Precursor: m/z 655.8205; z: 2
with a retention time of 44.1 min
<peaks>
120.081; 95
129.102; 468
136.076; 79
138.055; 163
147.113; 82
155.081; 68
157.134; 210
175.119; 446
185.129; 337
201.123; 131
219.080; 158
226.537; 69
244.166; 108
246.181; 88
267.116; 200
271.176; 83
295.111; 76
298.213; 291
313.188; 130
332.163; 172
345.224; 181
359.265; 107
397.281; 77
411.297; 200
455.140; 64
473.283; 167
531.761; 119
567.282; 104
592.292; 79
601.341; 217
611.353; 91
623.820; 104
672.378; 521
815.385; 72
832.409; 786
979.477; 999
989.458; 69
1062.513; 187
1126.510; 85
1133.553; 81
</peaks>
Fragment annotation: 175.12 -> y1 +R, 345.22 -> y3 +GL, 473.28 -> y4 +Q, 601.34 -> y5 +Q, 672.38 -> y6 +A, 832.41 -> y7 +C(cam), 979.48 -> y8 +F, 1126.51 -> y9 +M(ox), 185.13 -> b2 +LA, 332.16 -> b3 +M(ox), 271.18 -> y2-NH3, 815.39 -> y7-NH3, 1062.51 -> y9-CH4SO, 1133.55 -> y10-CH4SO, 157.13 -> a2, 623.82 -> precursor-CH4SO++, 219.08 -> AM(ox) internal, 267.12 -> M(ox)F-CO internal, 295.11 -> M(ox)F internal, 455.14 -> M(ox)FC(cam) internal, 120.08 -> F immonium
Suggested sequence: LAM(ox)FC(cam)AQQGLR
Conf.: 99%
Modifications: oxidation on M3 and carbamidomethylation on C5; Precursor error: -0.5 ppm; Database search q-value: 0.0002; Order taken from the database: L1-A2, G9-L10

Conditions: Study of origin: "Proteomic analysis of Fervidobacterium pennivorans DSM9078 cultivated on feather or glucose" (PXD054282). The sample is from Fervidobacterium pennivorans DSM 9078. Recorded for this sample: strain: DSM 9078; genome: CP003260. The protease here was trypsin. Measurements were performed with Orbitrap Exploris 480 as the instrument.